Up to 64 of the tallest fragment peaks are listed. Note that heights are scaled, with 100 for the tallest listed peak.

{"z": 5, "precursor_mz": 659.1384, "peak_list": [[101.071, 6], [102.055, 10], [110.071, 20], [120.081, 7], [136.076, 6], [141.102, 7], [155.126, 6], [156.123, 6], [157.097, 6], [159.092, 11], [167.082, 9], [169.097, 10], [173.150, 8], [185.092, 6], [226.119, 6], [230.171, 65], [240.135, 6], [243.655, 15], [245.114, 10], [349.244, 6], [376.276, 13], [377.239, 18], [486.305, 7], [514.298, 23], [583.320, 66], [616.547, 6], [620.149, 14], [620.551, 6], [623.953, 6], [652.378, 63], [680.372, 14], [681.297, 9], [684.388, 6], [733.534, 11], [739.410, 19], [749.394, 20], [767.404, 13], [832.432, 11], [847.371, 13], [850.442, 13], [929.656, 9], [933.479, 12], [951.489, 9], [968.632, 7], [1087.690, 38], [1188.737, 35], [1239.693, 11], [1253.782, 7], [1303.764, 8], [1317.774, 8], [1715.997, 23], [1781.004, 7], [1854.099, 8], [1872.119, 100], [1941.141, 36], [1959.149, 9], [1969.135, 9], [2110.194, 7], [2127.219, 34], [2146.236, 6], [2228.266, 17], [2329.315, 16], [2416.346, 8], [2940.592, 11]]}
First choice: (tmt)-FHS(ph)PSTTWS(ph)PNK(tmt)DTPQEK(tmt)K(tmt)
Reliability: strong
Could also be: (tmt)-FHS(ph)PSTT(ph)WSPNK(tmt)DTPQEK(tmt)K(tmt), very weak
The doubt is over which residue is modified.
Calculated mass: 3290.6549 Da; Precursor error: +0.2 ppm; Matched intensity: 64%; Cleavages seen: 10 of 18; Protein match: Protein SCAF11 (SCAF11, Q99590); Position in protein: 794-812; Taxon: Homo sapiens; Measured neutral mass: 3290.656 Da
Explained peaks (best match):
| m/z | ion |
|---|---|
| 1872.119 | y10 |
| 583.320 | b3-H3PO4 |
| 230.171 | tag ion |
| 1087.690 | y5 |
| 1941.141 | y11-H3PO4 |
| 1188.737 | y6 |
| 2127.219 | y12-H3PO4 |
| 514.298 | b2 |
| 110.071 | immonium H |
| 377.239 | b1 |
| 2228.266 | y13-H3PO4 |
| 2329.315 | y14-H3PO4 |
| 680.372 | y11³⁺ |
| 767.404 | b5-H3PO4 |
| 847.371 | b5-H2O |
| 376.276 | y1 |
| 159.092 | immonium W |
| 733.534 | y2 |
| 102.055 | immonium E |
| 167.082 | PS-H2O internal |
| 681.297 | b3 |
| 2416.346 | y15-H3PO4 |
| 1303.764 | y7 |
| 1854.099 | y10-H2O |
| 486.305 | a2 |
| 120.081 | immonium F |
| 226.119 | PQ internal |
| 157.097 | PS-CO internal |
| 684.388 | PNK(tmt)D internal |
| 185.092 | PS internal |
| 349.244 | a1 |
| 101.071 | immonium Q |

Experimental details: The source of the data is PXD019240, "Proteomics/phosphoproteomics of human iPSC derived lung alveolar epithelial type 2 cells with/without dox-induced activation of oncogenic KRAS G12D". The sample comes from Homo sapiens. Experimental condition: strain: iPSC line with NKX2-1 GFP and SFTPC tdTomato reporters; material: iPSC-derived alveolar epithelial type 2 cells; genotype: doxycycline-inducible KRAS G12D in AAVS1; extract: phosphopeptide enrichment; tmt mix: doxycycline vs vehicle. Digested with trypsin. The peptides were measured on Q Exactive HF-X. These are deconvoluted peaks, so an ion of higher charge, the precursor included, can appear at its 1+ m/z.